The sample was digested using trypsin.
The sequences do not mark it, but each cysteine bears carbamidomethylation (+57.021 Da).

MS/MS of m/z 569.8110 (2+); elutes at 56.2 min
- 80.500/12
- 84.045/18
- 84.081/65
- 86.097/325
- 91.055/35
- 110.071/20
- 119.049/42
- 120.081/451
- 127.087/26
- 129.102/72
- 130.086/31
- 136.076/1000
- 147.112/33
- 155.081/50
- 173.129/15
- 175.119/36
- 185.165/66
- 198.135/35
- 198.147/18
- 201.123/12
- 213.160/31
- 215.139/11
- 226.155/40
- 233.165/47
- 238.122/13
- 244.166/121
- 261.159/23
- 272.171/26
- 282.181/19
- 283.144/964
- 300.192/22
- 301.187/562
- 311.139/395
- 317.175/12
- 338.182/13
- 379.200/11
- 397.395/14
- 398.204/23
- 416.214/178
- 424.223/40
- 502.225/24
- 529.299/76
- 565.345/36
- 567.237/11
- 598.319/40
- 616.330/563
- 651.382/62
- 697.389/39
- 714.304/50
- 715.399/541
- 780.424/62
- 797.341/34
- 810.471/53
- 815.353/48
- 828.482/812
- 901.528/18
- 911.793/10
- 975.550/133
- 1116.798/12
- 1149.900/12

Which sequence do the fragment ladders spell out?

The precursor ion at m/z 569.8110 carries charge 2+, so its neutral mass is 1137.607 Da.

The y series is read from the C-terminus and starts from water plus a proton (19.018):
y1 147.112: +128.094 = K
y2 244.166: +97.054 = P
y3 301.187: +57.021 = G
y4 416.214: +115.027 = D
y5 529.299: +113.085 = L/I
y6 616.330: +87.031 = S
y7 715.399: +99.069 = V
y8 828.482: +113.083 = L/I
y9 975.550: +147.068 = F
Final y -> MH+: 163.06 = Y

b series, reading in from the N-terminus, initial value a proton (1.007):
b2 311.139: +310.132 = possibly F + Y (order not shown)
b3 424.223: +113.084 = L/I

Match = YFLVSIDGPK, mass (calc.) = 1137.607 Da. The masses do not tell L from I, so that choice is not read from the ladders.

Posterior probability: 0.99
What each peak is: 84.08 immonium K-NH3, 86.10 immonium L/I, 120.08 immonium F, 127.09 int. GP-CO, 129.10 y1-H2O, 130.09 y1-NH3, 136.08 immonium Y, 147.11 y1, 155.08 int. GP, 173.13 int. SI-CO, 185.17 int. LV-CO, 201.12 int. SI, 213.16 int. LV, 226.16 y2-H2O, 233.17 int. FL-CO, 244.17 y2, 261.16 int. FL, 282.18 int. LVS-H2O, 283.14 a2, 300.19 int. LVS, 301.19 y3, 311.14 b2, 398.20 y4-H2O, 416.21 y4, 424.22 b3, 529.30 y5, 598.32 y6-H2O, 616.33 y6, 697.39 y7-H2O, 715.40 y7, 810.47 y8-H2O, 828.48 y8, 975.55 y9